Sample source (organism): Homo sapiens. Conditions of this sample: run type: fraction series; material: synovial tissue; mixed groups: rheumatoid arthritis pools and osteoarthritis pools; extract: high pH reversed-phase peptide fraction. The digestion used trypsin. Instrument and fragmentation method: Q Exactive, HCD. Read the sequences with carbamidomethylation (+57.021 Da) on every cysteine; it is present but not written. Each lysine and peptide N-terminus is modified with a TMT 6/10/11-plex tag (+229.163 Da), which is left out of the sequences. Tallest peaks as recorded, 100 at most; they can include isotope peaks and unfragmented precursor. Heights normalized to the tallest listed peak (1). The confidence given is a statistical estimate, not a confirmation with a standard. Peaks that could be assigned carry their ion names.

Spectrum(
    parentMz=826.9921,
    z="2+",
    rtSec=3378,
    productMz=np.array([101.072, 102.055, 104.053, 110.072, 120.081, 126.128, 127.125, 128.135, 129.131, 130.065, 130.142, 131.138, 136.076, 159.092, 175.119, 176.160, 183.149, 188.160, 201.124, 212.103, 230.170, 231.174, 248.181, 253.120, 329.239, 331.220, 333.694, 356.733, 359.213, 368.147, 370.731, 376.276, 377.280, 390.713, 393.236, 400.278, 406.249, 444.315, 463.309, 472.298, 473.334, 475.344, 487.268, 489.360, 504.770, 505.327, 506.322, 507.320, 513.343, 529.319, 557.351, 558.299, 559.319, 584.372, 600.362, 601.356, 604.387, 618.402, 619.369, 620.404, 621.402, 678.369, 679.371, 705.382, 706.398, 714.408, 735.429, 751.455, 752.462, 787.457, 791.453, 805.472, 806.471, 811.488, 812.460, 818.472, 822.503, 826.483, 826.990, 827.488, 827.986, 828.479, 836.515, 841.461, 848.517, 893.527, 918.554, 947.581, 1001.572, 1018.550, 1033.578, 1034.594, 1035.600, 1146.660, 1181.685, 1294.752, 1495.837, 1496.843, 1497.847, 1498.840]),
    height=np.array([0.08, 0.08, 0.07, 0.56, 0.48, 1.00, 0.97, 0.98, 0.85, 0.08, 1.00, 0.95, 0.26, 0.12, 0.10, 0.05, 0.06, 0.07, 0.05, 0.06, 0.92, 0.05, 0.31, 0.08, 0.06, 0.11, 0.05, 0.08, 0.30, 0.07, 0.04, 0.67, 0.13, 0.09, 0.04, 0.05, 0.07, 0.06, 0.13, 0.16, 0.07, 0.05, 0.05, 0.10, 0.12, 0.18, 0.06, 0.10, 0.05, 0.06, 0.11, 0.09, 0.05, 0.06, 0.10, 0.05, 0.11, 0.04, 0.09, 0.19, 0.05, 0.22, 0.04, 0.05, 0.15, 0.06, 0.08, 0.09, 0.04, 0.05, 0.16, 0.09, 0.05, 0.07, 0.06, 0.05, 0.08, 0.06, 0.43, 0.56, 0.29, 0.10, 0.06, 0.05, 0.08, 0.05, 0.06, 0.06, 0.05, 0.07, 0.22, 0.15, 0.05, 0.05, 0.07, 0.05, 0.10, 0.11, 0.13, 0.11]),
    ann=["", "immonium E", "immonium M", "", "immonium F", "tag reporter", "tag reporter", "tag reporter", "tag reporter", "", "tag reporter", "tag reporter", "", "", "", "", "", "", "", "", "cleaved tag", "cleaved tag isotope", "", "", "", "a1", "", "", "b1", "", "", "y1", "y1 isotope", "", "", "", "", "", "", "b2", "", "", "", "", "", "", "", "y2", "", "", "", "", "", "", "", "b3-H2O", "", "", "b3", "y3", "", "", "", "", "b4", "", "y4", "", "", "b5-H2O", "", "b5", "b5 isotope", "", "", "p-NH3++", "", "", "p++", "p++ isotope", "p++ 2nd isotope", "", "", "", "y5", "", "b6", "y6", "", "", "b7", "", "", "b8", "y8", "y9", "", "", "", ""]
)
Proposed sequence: EIFSVLDLMK [99%]
Calculated mass: 1651.9625 Da
Taxon: Homo sapiens
Measured neutral mass: 1651.970 Da